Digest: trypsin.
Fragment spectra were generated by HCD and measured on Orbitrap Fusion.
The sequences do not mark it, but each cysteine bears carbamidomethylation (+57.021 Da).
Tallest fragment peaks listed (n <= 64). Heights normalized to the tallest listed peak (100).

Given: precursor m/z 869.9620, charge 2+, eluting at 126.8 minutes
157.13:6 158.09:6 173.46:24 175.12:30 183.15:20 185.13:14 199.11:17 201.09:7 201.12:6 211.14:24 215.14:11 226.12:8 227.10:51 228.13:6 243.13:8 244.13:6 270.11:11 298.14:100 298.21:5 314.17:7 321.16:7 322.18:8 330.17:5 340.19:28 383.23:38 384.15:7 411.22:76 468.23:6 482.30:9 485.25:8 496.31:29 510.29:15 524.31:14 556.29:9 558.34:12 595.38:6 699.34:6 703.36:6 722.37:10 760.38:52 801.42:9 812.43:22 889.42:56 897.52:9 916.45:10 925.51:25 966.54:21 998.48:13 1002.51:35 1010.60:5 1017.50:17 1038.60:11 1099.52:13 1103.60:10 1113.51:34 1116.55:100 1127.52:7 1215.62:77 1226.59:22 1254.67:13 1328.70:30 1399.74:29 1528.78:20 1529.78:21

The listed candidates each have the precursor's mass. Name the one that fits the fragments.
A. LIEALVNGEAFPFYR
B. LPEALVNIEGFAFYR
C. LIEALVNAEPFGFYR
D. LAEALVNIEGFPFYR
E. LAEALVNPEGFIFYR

LPEALVNIEGFAFYR, candidate B. Matched b and y fragment ions: 3 for A, 17 for B, 3 for C, 5 for D and 5 for E.

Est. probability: 99%
Fragment assignments:
y1+: 175.12
y3+: 485.25
y4+: 556.29
y5+: 703.36
y6+: 760.38
y7+: 889.42
y8+: 1002.51
y9+: 1116.55
y10+: 1215.62
y11+: 1328.70
y12+: 1399.74
y13+: 1528.78
b2+: 211.14
b3+: 340.19
b4+: 411.22
b5+: 524.31
b12+: 1254.67
y1-NH3+: 158.09
y2-NH3+: 321.16
y3-NH3+: 468.23
y9-NH3+: 1099.52
b3-H2O+: 322.18
a2+: 183.15
a4+: 383.23
a5+: 496.31
internal AL-CO: 157.13
internal AL: 185.13
internal PE-CO: 199.11
internal EA: 201.09
internal IE-CO: 215.14
internal PE: 227.10
internal NI: 228.13
internal IE: 243.13
internal PEA: 298.14
internal EAL: 314.17
internal PEALV: 510.29
y13+ iso1: 1529.78